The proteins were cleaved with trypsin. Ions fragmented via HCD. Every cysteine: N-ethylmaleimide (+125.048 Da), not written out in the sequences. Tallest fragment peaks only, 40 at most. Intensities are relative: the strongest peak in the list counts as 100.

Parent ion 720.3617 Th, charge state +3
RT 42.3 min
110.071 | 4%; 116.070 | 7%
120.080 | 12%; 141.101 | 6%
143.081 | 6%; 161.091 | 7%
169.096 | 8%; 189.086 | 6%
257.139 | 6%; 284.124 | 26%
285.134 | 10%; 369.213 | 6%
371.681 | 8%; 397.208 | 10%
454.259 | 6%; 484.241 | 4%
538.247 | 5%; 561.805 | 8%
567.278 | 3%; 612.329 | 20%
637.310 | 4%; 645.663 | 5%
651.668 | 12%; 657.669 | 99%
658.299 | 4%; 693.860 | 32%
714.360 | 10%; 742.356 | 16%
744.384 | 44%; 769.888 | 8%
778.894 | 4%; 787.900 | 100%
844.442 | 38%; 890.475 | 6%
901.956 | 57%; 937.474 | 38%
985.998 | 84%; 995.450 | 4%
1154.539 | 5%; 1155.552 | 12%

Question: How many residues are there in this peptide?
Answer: The peptide has 20 residues.

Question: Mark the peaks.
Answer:
| m/z | ion |
|---|---|
| 454.259 | y8++ |
| 561.805 | y10++ |
| 612.329 | y11++ |
| 693.860 | y12++ |
| 744.384 | y13++ |
| 787.900 | y14++ |
| 844.442 | y15++ |
| 901.956 | y16++ |
| 937.474 | y17++ |
| 985.998 | y18++ |
| 657.669 | y18+++ |
| 189.086 | b2+ |
| 778.894 | y14-H2O++ |
| 567.278 | b6-H2O+ |
| 161.091 | a2+ |
| 714.360 | precursor-H2O+++ |
| 141.101 | internal PA-CO |
| 169.096 | internal PA |
| 284.124 | internal PAD |
| 397.208 | internal PADL |
| 484.241 | internal PADLS |

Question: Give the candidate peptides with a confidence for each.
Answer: STPADLSTYTSQPPTRPSPR
Estimated confidence: 0.99